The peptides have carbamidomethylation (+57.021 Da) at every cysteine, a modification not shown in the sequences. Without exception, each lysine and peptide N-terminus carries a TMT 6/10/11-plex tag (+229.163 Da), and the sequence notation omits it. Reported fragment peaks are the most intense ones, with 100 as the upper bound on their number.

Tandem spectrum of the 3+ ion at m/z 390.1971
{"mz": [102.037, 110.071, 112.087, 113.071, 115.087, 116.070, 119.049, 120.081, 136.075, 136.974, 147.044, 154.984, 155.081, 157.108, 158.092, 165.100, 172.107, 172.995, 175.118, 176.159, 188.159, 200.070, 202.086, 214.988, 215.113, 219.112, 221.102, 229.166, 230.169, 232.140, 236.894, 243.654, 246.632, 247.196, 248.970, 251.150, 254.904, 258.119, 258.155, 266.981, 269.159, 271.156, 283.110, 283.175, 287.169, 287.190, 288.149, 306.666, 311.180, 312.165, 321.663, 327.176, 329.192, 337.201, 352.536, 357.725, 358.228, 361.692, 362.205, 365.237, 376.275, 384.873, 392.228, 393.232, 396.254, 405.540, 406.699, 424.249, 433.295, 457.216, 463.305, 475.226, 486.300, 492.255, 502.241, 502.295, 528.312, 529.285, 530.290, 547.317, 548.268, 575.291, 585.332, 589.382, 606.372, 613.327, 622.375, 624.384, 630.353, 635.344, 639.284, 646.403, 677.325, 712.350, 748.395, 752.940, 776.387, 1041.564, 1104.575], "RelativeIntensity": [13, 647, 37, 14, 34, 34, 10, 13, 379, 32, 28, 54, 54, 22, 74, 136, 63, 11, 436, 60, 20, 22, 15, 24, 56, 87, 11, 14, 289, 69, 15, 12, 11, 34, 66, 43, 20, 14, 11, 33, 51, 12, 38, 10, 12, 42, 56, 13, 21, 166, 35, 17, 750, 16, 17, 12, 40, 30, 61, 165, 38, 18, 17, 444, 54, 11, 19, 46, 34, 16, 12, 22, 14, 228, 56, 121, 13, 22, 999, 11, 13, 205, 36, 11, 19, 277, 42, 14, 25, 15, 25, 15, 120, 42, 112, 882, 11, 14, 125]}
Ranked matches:
  YHM[Oxidation]YPGR (confidence 0.99)
Precursor mass error: -0.3 ppm
Source protein: Integrin alpha-2 domain-containing protein (NEMVEDRAFT_v1g238305, A7RHH6)
Residues whose order the peaks leave open: none
Assigned peaks:
110.07 → imm. H
112.09 → imm. R-NH3
136.08 → imm. Y
155.08 → internal-PG
157.11 → y1-H2O
158.09 → y1-NH3
165.10 → y3²⁺
175.12 → y1
215.11 → y2-NH3
230.17 → intact tag
232.14 → y2
246.63 → y4²⁺
311.18 → y3-H2O
312.17 → y3-NH3
329.19 → y3
365.24 → a1
393.23 → b1
475.23 → y4-NH3
492.26 → y4
502.30 → a2
530.29 → b2
575.29 → y5-CH4SO
613.33 → b3-CH4SO
639.28 → y5
677.33 → b3
712.35 → y6-CH4SO
776.39 → b4-CH4SO

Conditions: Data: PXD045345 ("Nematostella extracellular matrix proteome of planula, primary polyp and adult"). The sample was sourced from Nematostella vectensis. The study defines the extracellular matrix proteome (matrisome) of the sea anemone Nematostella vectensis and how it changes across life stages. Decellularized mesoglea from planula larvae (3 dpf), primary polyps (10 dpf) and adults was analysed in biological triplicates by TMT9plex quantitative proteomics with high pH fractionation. The sample: material: decellularized mesoglea (extracellular matrix). The protease used was trypsin. Data acquired on Q Exactive.